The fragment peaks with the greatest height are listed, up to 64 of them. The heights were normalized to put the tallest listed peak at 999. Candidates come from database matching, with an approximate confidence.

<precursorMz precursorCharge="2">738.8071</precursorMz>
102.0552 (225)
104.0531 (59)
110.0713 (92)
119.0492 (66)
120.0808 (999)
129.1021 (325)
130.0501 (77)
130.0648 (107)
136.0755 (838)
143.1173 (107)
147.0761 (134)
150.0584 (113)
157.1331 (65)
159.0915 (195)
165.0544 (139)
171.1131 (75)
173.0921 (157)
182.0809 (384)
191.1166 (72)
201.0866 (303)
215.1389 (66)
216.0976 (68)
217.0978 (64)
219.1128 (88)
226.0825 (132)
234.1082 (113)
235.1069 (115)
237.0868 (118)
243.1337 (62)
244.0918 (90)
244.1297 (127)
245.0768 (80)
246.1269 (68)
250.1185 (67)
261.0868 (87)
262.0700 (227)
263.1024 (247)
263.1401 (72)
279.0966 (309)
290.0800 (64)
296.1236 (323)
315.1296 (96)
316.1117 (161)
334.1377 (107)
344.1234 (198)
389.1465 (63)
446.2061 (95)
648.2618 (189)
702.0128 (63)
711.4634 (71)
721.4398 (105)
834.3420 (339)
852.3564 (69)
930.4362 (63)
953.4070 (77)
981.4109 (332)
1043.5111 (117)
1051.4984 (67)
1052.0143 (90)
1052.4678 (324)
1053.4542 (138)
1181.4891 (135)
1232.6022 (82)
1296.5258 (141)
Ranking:
1) KAMDSDWFAENY [almost certain]
Error: -2.1 ppm | Protein: Trifunctional enzyme subunit beta, mitochondrial (HADHB, P55084) | Protein positions: 391-402 | Protein's organism: Homo sapiens
Peaks accounted for:
102.06: immonium E
104.05: immonium M
120.08: immonium F
136.08: immonium Y
159.09: immonium W
173.09: AE-CO internal
182.08: y1
191.12: FA-CO internal
201.09: AE internal
216.10: EN-CO internal
219.11: FA internal
226.08: EN-H2O internal
244.09: EN internal
279.10: y2-NH3
296.12: y2
315.13: AEN internal
389.15: SDW internal
446.21: b4
648.26: b6
834.34: b7
981.41: b8
1181.49: b10

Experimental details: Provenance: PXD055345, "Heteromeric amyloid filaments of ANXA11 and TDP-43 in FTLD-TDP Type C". The sample originates from Homo sapiens. Sample details: material: prefrontal cortex, sarkosyl-insoluble filament extract; clinical group: FTLD-TDP type C; extract: sarkosyl-insoluble, chymotrypsin digest; fraction: 2. The proteins underwent chymotrypsin digestion. Instrument: Q Exactive Plus (fragmentation by HCD).